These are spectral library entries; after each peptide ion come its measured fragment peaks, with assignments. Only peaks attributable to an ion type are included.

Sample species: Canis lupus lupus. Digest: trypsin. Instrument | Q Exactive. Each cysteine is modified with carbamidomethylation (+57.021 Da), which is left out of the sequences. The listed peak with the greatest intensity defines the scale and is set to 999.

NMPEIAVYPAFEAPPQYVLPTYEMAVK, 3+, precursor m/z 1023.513
218.095 / 65 a2
226.118 / 68 PQ internal
227.102 / 104 PE internal
246.090 / 52 b2
246.180 / 52 y2
277.117 / 46 FE internal
312.191 / 44 LPT internal
316.164 / 48 PAF internal
323.170 / 112 PPQ internal
340.185 / 147 PEI internal
348.155 / 42 AFE internal
394.205 / 48 APPQ internal
411.222 / 158 PEIA internal
445.207 / 117 PAFE internal
448.261 / 50 y4
486.233 / 97 PPQY internal
488.249 / 50 PQYV internal
491.210 / 49 PTYE internal
510.290 / 108 PEIAV internal
516.242 / 127 PAFEA internal
585.303 / 141 PPQYV internal
639.274 / 39 b6-NH3
656.307 / 112 b6
673.354 / 85 PEIAVY internal
693.286 / 66 PTYEMA internal
698.386 / 144 PPQYVL internal
738.347 / 40 b7-NH3
755.374 / 149 b7
769.900 / 51 y13(2+)
770.395 / 57 y13(2+) 13C
818.424 / 999 y14(2+)
901.413 / 48 b8-NH3
918.437 / 161 b8
938.463 / 481 y8
1051.546 / 238 y9
1150.616 / 151 y10
1313.677 / 132 y11
1424.710 / 38 y12-NH3
1433.675 / 48 b13
1538.788 / 240 y13
1635.843 / 362 y14
1706.878 / 41 y15
Match probability: 0.99